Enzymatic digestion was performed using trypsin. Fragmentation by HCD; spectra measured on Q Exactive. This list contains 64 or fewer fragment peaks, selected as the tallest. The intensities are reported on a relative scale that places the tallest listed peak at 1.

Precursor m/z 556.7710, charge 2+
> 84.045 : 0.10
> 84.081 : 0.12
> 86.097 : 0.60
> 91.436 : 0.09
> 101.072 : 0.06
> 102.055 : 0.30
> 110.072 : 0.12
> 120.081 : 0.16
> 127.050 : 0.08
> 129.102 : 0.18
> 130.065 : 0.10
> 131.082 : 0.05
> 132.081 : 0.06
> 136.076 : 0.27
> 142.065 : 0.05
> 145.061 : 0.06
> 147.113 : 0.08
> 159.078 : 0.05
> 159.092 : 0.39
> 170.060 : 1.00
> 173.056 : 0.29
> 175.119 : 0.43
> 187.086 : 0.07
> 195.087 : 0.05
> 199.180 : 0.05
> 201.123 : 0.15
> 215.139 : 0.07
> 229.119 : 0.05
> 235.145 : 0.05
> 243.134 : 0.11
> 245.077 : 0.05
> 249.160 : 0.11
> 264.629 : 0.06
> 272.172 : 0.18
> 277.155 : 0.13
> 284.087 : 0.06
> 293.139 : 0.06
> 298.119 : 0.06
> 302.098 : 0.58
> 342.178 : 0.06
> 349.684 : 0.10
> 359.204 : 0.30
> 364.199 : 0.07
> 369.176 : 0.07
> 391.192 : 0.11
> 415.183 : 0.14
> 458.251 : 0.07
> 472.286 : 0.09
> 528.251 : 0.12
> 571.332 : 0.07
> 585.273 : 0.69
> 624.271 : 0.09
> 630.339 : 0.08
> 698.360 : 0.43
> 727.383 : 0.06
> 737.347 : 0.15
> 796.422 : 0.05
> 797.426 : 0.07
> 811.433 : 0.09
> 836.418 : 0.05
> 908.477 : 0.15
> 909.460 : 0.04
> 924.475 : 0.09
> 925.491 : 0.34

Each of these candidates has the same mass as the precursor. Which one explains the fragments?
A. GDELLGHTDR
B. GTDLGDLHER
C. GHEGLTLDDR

Answer: A

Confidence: 0.99
Ion assignments:
mz,ion
175.119,y1
391.192,y3
528.251,y4
585.273,y5
293.139,y5 2+
698.360,y6
349.684,y6 2+
811.433,y7
173.056,b2
302.098,b3
415.183,b4
284.087,b3-H2O
145.061,a2
84.045,immonium E-H2O
86.097,immonium L/I
102.055,immonium E
110.072,immonium H